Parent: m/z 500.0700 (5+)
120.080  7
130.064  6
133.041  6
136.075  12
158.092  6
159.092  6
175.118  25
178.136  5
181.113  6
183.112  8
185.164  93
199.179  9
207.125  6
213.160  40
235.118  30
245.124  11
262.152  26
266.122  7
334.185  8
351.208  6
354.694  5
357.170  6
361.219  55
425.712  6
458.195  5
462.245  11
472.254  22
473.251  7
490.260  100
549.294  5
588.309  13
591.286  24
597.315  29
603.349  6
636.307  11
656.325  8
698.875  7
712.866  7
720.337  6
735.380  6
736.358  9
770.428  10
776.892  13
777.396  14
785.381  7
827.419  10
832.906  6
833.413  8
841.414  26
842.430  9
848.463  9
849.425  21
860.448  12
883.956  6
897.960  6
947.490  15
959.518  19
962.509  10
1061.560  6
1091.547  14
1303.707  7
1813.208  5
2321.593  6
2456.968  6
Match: VILGAHQEVNLEPHVQEIEVSR
Match confidence: very strong, 99%
Alternative assignments: none
Mods: none
Chemical formula: C109H178N32O35
Theoretical neutral mass: 2495.3132 Da
Intensity explained: 65%
Bonds covered: 11 of 21
From protein: Plasminogen (PLG, P00747)
Protein positions: 635-656
Measured neutral mass: 2495.314 Da
Interpreted peaks:
158.092 → y1-NH3+
175.118 → y1+
181.113 → y3++
185.164 → a2+
207.125 → internal PH-CO
213.160 → b2+
235.118 → internal PH
245.124 → y2-NH3+
262.152 → y2+
334.185 → internal PHV
351.208 → b7-H2O++
361.219 → y3+
462.245 → internal PHVQ
472.254 → y4-H2O+
490.260 → y4+
588.309 → y10-H2O++
591.286 → internal PHVQE
597.315 → y10++
603.349 → y5+
842.430 → y7-H2O+
848.463 → b8+
860.448 → y7+
947.490 → b17++
959.518 → y8+
1061.560 → b10+
1303.707 → b12+

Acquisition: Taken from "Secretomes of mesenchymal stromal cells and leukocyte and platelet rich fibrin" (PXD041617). The sample analysed here came from Homo sapiens. Experimental condition: material: L-PRF conditioned medium; extract: conditioned medium, 3 kDa ultrafiltration. Proteins were digested with trypsin. The instrument in this experiment was LTQ Orbitrap Elite; ions were fragmented by HCD.